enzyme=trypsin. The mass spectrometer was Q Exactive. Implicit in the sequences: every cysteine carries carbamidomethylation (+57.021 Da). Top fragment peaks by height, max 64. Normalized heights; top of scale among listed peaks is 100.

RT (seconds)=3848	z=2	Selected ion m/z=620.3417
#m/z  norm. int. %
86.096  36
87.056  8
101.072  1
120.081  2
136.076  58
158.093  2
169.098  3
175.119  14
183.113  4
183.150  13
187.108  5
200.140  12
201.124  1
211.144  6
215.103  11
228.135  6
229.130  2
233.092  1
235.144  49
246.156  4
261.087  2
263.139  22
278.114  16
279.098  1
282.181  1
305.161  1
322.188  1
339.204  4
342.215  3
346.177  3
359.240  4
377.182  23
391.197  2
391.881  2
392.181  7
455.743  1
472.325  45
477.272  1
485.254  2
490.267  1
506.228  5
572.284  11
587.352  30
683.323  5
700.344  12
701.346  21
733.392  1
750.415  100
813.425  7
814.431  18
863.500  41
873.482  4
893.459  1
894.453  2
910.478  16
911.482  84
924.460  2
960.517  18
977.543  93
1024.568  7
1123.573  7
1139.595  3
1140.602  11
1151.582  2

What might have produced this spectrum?
  VYNIYDIIAR (prob. 0.99)

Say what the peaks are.
750.42 = y6, 977.54 = y8, 136.08 = immonium Y, 235.14 = a2, 472.33 = y4, 863.50 = y7, 86.10 = immonium L/I, 587.35 = y5, 377.18 = b3, 263.14 = b2, 960.52 = y8-NH3, 278.11 = YN internal, 175.12 = y1, 200.14 = NI-CO internal, 1140.60 = y9, 87.06 = immonium N, 392.18 = IYD internal, 1123.57 = y9-NH3, 228.14 = NI internal, 506.23 = NIYD internal, 359.24 = y3, 246.16 = y2, 342.22 = y3-NH3, 158.09 = y1-NH3, 391.20 = YNI internal, 229.13 = y2-NH3, 279.10 = YD internal, 733.39 = y6-NH3, 490.27 = b4
Probable co-eluting peptide: VDLPLQSYFR, 2+, precursor 619.33. Ions: 215.10 = b2, 322.19 = y2, 485.25 = y3, 572.28 = y4, 700.34 = y5, 813.43 = y6, 910.48 = y7